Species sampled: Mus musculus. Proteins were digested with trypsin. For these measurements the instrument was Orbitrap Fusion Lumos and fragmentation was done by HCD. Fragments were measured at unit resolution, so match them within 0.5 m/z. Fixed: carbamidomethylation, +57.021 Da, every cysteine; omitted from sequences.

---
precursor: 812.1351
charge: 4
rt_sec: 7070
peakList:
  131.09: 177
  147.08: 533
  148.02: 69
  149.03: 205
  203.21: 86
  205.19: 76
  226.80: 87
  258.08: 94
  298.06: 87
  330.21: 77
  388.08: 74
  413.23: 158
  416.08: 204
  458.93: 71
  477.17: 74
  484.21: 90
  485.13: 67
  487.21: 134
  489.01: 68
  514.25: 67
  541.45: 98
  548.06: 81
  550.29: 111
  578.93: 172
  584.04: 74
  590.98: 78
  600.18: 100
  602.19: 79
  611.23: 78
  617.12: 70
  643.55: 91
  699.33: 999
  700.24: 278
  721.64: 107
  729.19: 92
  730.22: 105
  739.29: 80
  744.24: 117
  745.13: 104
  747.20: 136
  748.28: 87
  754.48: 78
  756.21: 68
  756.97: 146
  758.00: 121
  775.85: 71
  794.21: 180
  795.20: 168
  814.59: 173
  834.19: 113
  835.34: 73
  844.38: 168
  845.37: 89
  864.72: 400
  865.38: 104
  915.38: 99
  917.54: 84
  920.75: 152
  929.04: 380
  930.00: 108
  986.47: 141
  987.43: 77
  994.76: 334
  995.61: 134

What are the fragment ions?
147.08: y1+ +K
487.21: y4+ +RPS
602.19: y5+ +D
986.47: y9+
550.29: y10++ +L
578.93: y11++ +G
864.72: y16++
929.04: y17++ +E
994.76: y18++ +M
416.08: b4+
747.20: b7+ +PFS
131.09: a2+
730.22: b7-NH3+ or y6+
844.38: y7+ or b8+
915.38: y8+ or b9+
987.43: y9+ isotope

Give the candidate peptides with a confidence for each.
ASQEPFSPAEDVMETDLLEGLAANQDRPSK (confidence 0.99)

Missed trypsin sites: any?
None.

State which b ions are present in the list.
b4 and b7.

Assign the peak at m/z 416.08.
The ion b4+ gives the peak at m/z 416.08; it corresponds to the first 4 residues (ASQE), charge 1+.